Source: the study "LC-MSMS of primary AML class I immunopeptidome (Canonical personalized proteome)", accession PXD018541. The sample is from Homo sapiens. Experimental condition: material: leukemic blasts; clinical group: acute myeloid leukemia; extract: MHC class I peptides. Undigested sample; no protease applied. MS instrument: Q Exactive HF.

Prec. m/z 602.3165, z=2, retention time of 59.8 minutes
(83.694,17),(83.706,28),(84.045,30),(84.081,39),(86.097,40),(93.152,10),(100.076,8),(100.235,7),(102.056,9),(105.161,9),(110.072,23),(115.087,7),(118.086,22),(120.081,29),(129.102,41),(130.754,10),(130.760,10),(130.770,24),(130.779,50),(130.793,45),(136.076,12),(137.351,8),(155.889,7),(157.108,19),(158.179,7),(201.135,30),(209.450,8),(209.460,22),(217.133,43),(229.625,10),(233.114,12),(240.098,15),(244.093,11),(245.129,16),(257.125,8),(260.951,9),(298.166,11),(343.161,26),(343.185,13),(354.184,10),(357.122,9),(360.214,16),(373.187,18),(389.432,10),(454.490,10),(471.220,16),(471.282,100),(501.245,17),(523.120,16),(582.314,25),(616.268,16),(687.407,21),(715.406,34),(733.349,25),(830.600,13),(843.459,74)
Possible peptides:
  RWKPFQQDV (99%)
Mods: none | Precursor error: -1.0 ppm | Explained intensity: 42% | Bond coverage: 6 of 8 | Protein: DNA helicase MCM9 (MCM9, Q9NXL9) | Measured neutral mass: 1202.618 Da
Peak assignments: y1 +V 118.086 | y2 +D 233.114 | y6 733.349 | b2 +RW 343.185 | b3 +K 471.282 | b5 +PF 715.406 | b6 +Q 843.459 | y1-H2O 100.076 | y3-H2O 343.161 | y4-H2O 471.220 | a5 687.407 | internal-PFQ 373.187 | internal-PFQQ 501.245 | internal-PFQQD 616.268 | imm Q-NH3 84.045 | imm K-NH3 84.081 | imm F 120.081